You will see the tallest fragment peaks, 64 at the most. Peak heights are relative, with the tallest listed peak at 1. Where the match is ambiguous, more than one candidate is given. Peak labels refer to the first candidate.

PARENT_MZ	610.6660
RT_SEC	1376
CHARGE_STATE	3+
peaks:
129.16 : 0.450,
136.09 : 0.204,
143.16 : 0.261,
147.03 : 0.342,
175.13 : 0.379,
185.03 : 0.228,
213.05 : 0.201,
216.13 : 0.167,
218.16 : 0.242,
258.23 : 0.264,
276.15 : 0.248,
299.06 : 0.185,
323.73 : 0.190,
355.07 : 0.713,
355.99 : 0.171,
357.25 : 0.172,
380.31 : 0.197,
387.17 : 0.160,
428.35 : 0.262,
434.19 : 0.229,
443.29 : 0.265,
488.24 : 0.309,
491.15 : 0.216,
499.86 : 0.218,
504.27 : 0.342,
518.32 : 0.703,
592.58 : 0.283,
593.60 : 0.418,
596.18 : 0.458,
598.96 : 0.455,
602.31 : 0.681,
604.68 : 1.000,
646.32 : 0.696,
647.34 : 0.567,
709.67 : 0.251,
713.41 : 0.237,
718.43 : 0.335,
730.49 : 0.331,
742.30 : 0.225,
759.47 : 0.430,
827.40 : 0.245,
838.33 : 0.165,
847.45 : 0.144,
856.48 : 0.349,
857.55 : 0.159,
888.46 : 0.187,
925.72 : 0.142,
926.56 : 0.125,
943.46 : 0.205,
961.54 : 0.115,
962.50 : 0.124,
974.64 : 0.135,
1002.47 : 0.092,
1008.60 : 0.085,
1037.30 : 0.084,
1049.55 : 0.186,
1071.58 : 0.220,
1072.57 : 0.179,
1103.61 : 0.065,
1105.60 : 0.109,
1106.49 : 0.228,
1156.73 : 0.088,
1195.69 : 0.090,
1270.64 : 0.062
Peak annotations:
- 175.13: y1+
- 216.13: y3++
- 518.32: y4+
- 646.32: y5+
- 323.73: y5++
- 759.47: y6+
- 380.31: y6++
- 974.64: y8+
- 488.24: y8++
- 1103.61: y9+
- 856.48: b7+
- 943.46: b8+
- 1071.58: b9+
- 213.05: b2-H2O+
- 604.68: precursor-H2O+++
- 857.55: b7+ iso1
- 1072.57: b9+ iso1
Suggested sequence: ETNRLLESQLQSQKR, high, 99%
PTMs: none
Formula: C75H132N26O27
Calculated mass: 1828.9755 Da
Precursor error: +0.4 ppm
Share of listed intensity explained: 32%
Backbone bonds with an ion: 8 of 14
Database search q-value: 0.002
Protein match: Unconventional myosin-Va (Myo5a, Q99104)
Protein positions: 1317-1331
Protein's organism: Mus musculus
Precursor neutral mass: 1828.976 Da

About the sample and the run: Organism: Mus musculus. Enzyme used for proteolysis: trypsin. Spectra from Orbitrap Fusion, fragmentation method HCD. Fragment tolerance: 0.5 m/z.